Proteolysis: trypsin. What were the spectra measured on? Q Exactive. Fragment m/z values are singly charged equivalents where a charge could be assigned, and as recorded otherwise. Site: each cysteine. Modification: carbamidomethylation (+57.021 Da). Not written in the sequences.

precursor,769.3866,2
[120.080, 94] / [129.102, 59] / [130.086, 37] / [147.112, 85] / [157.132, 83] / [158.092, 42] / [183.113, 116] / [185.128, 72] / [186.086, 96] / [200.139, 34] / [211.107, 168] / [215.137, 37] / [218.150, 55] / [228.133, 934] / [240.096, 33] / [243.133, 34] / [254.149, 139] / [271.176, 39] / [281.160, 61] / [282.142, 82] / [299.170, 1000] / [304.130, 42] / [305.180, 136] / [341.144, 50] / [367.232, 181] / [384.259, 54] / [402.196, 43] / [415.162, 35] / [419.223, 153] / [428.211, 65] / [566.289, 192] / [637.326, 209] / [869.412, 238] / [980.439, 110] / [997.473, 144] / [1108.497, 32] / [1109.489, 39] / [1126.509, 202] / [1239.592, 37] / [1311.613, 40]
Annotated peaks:
299.170 → b3
228.133 → b2
869.412 → y8
637.326 → y6
1126.509 → y10
566.289 → y5
211.107 → b2-17
419.223 → y4
997.473 → y9
305.180 → y3
980.439 → y9-17
186.086 → int(NA)
120.080 → imm(F)
147.112 → y1
157.132 → int(AL-28)
282.142 → b3-17
185.128 → int(AL)
428.211 → int(NALE)
281.160 → b3-18
129.102 → y1-18
218.150 → y2
402.196 → y4-17
158.092 → int(NA-28)
304.130 → int(TMA)
271.176 → a3
1109.489 → y10-17
130.086 → y1-17
215.137 → int(LE-28)
1239.592 → y11
243.133 → int(LE)
200.139 → a2
1108.497 → y10-18
Likeliest peptide: LNALEQTMAFNSAK
Confidence: very high, 99%
Molecular formula: C66H108N18O22S; Precursor mass error: -1.3 ppm; Intensity explained: 88%; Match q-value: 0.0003; Measured neutral mass: 1536.759 Da; Residues whose order the peaks leave open: L1-N2, T7-M8